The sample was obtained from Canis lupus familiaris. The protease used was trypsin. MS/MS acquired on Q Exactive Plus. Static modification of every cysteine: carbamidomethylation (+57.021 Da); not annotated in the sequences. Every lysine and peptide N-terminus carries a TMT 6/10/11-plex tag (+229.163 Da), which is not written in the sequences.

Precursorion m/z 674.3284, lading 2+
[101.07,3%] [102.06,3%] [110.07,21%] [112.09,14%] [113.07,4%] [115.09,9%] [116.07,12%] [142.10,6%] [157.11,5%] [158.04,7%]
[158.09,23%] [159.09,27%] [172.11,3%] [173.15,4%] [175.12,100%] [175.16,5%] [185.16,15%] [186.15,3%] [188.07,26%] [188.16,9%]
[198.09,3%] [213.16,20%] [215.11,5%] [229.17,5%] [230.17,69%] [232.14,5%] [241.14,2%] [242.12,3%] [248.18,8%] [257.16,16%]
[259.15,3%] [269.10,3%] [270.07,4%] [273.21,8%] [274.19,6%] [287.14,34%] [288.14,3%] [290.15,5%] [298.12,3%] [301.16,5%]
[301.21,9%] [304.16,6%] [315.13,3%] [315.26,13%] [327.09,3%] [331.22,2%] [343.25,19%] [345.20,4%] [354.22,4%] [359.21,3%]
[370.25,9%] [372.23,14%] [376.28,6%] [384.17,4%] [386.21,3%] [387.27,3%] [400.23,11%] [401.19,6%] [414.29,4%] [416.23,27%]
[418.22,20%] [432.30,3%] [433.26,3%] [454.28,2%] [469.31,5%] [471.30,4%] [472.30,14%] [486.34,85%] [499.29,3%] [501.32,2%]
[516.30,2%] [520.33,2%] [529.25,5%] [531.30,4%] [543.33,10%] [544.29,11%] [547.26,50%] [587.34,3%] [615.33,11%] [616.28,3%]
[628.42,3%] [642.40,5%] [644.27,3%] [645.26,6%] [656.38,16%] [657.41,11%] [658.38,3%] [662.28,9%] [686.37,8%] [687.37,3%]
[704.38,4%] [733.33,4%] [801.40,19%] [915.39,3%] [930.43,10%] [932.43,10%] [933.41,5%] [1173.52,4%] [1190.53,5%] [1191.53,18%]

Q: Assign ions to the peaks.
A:
175.12 → y1 +R
232.14 → y2 +G
418.22 → y3 +W
547.26 → y4 +E
662.28 → y5 +N(+0.98)
733.33 → y6 +A
932.43 → y8 +QA
301.21 → b1 +A
416.23 → b2 +D
544.29 → b3 +Q
615.33 → b4 +A
686.37 → b5 +A
801.40 → b6 +N(+0.98)
930.43 → b7 +E
1173.52 → b9 +WG
157.11 → y1-H2O
158.09 → y1-NH3
215.11 → y2-NH3
401.19 → y3-NH3
529.25 → y4-H2O
644.27 → y5-H2O
645.26 → y5-NH3
915.39 → y8-NH3
273.21 → a1
516.30 → a3
587.34 → a4
315.13 → internal DQA
101.07 → Q immonium
102.06 → E immonium
112.09 → R-NH3 immonium
159.09 → W immonium
230.17 → tag ion

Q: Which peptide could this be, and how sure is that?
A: ADQAAN(+0.98)EWGR 99%

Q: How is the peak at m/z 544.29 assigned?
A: m/z 544.29 is labelled b3, which refers to the first 3 residues (ADQ), charge 1+.